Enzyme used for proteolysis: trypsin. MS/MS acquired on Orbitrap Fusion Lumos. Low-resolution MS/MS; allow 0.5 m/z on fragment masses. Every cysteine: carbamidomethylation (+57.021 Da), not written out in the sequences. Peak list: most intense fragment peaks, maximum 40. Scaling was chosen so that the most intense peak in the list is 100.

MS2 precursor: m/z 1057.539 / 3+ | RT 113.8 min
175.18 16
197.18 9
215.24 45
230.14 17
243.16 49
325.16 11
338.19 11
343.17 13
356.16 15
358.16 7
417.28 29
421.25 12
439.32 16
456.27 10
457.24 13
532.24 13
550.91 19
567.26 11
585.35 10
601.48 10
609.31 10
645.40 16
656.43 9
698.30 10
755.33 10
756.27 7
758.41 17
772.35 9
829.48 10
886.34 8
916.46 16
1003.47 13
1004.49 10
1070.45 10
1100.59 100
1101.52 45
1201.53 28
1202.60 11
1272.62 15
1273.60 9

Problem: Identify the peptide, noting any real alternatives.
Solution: ELLTQMGQLYGHVADELATPSSAILDIER 0.99

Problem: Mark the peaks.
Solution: 175.18 = y1 | 215.24 = a2 | 243.16 = b2 | 338.19 = b3-H2O | 356.16 = b3 | 417.28 = y3 | 439.32 = b4-H2O | 457.24 = b4 | 532.24 = y4 | 550.91 = y10++ | 567.26 = b5-H2O | 585.35 = b5 | 601.48 = y11++ | 645.40 = y5 | 698.30 = b6-H2O | 755.33 = b7-H2O | 758.41 = y6 | 829.48 = y7 | 916.46 = y8 | 1003.47 = y9 | 1004.49 = y9 13C | 1100.59 = y10 | 1101.52 = y10 13C | 1201.53 = y11 | 1202.60 = y11 13C | 1272.62 = y12 | 1273.60 = y12 13C

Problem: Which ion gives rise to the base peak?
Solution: m/z: 1100.59 | Ion: y10 | Description: the last 10 residues (PSSAILDIER), charge 1+

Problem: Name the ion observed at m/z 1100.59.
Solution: Ion: y10. m/z: 1100.59. Corresponds to the last 10 residues (PSSAILDIER), charge 1+.